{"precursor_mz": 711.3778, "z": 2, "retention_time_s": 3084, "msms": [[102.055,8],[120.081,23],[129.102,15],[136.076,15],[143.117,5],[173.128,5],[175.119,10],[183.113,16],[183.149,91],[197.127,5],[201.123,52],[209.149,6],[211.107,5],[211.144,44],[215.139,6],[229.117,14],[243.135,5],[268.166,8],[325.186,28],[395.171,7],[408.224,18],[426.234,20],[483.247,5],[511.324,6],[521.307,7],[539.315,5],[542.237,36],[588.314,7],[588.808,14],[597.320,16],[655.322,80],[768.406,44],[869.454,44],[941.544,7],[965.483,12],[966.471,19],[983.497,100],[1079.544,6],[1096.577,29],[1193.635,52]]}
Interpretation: EVPLNTIIFM[Dioxidation]GR (confidence 90%)
Modified residues: dioxidation on M10 | Chemical formula: C63H104N16O19S | Precursor error: +1.8 ppm | Taxon: Homo sapiens | Neutral mass: 1420.741 Da
Interpreted peaks: y1 175.119 | y3 395.171 | y4 542.237 | y5 655.322 | y6 768.406 | y7 869.454 | y8 983.497 | y9 1096.577 | y10 1193.635 | y10 2+ 597.320 | b2 229.117 | y8-H2O 965.483 | y8-NH3 966.471 | y8-H2O 2+ 483.247 | y9-NH3 1079.544 | y10-H2O 2+ 588.314 | y10-NH3 2+ 588.808 | b2-H2O 211.107 | a1 102.055 | a2 201.123 | PL-CO internal 183.149 | VP internal 197.127 | PL internal 211.144 | TI internal 215.139 | PLN internal 325.186 | PLNT internal 426.234 | PLNTI internal 539.315 | imm(F) 120.081

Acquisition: The sample analysed here came from Homo sapiens. The sample: material: dental calculus; extract: EDTA demineralization, FASP tryptic digest. Protein cleavage by trypsin. Measurements were performed with Q Exactive HF as the instrument.